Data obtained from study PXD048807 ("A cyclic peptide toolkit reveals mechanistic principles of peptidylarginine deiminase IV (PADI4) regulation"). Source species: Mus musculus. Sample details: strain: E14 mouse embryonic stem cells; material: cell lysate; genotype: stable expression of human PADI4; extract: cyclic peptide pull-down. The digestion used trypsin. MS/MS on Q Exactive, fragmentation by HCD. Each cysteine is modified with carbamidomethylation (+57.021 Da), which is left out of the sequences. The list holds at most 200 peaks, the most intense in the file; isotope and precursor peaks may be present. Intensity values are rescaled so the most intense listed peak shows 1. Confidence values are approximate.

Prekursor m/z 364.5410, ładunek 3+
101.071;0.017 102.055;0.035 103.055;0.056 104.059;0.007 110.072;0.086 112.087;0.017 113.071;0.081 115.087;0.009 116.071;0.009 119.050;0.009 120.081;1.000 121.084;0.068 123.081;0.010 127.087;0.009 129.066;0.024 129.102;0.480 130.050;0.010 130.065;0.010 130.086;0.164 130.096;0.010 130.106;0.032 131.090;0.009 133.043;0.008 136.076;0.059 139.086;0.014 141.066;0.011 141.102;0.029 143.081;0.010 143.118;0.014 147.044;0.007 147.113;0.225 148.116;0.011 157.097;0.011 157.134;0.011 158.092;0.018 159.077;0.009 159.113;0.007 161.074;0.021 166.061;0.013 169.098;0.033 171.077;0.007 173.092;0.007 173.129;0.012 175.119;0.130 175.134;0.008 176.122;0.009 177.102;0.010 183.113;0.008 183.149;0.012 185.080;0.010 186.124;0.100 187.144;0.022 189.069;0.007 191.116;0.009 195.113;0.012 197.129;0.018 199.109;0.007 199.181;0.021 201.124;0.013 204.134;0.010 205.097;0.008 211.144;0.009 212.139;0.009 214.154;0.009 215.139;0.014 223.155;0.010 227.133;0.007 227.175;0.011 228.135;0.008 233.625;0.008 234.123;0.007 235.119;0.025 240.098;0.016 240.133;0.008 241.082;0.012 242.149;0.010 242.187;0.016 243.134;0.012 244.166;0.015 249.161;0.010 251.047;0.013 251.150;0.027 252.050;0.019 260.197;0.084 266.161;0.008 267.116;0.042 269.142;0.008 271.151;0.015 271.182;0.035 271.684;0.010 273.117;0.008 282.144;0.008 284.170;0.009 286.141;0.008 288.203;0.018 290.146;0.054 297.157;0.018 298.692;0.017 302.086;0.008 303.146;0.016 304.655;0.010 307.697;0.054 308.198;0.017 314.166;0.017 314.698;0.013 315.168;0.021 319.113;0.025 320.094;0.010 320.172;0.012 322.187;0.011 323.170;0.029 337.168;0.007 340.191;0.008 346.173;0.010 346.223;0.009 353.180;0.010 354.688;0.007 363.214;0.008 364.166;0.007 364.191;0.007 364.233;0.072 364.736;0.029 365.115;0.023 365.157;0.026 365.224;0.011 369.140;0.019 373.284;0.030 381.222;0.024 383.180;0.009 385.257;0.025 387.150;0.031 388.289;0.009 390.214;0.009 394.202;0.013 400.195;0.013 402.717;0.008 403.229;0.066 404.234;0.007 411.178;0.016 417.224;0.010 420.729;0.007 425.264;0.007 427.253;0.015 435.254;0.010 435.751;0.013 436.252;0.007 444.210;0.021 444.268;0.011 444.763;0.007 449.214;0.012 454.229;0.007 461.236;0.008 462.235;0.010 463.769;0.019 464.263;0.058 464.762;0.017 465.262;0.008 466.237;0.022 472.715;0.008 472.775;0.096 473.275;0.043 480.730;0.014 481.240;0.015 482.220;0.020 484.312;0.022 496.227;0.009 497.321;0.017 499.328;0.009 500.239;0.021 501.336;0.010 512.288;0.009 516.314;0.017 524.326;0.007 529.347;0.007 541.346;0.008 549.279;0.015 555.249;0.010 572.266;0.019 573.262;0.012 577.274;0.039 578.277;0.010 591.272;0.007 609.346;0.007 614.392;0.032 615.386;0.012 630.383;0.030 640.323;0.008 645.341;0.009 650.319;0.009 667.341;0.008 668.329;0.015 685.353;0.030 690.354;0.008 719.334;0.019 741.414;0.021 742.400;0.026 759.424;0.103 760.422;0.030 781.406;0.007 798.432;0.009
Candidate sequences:
1. FGKEEQIIK: 0.99
Modified residues: none
Intensity explained: 55%
Cleavages seen: 8 of 8
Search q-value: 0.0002
Source protein: Intraflagellar transport protein 80 homolog (Ift80, Q8K057)
Location: 496-504
Measured neutral mass: 1090.601 Da
Order not shown by the fragments: none
Fragment assignments: 101.07 (imm Q), 102.06 (imm E), 120.08 (imm F), 121.08 (imm F iso1), 129.10 (y1-H2O+), 130.09 (y1-NH3+), 131.09 (y1-NH3+ iso1), 147.11 (y1+), 148.12 (y1+ iso1), 158.09 (b3-H2O++), 177.10 (a2+), 186.12 (int GK), 187.14 (y3++), 199.18 (int II-CO), 205.10 (b2+), 214.15 (int QI-CO), 227.18 (int II), 242.15 (int QI), 242.19 (y2-H2O+), 260.20 (y2+), 297.16 (int GKE-H2O), 315.17 (int GKE), 369.14 (int EEQ-H2O), 373.28 (y3+), 387.15 (int EEQ), 435.25 (y7-H2O++), 435.75 (y7-NH3++), 436.25 (y7-NH3++ iso1), 444.21 (int GKEE), 444.27 (y7++), 462.24 (b4+), 463.77 (y8-H2O++), 464.26 (y8-NH3++), 464.76 (y8-NH3++ iso1), 465.26 (y8-NH3++ iso2), 472.78 (y8++), 473.28 (y8++ iso1), 484.31 (y4-NH3+), 500.24 (int EEQI), 501.34 (y4+), 573.26 (b5-H2O+), 591.27 (b5+), 630.38 (y5+), 719.33 (b6+), 741.41 (y6-H2O+), 742.40 (y6-NH3+), 759.42 (y6+), 760.42 (y6+ iso1)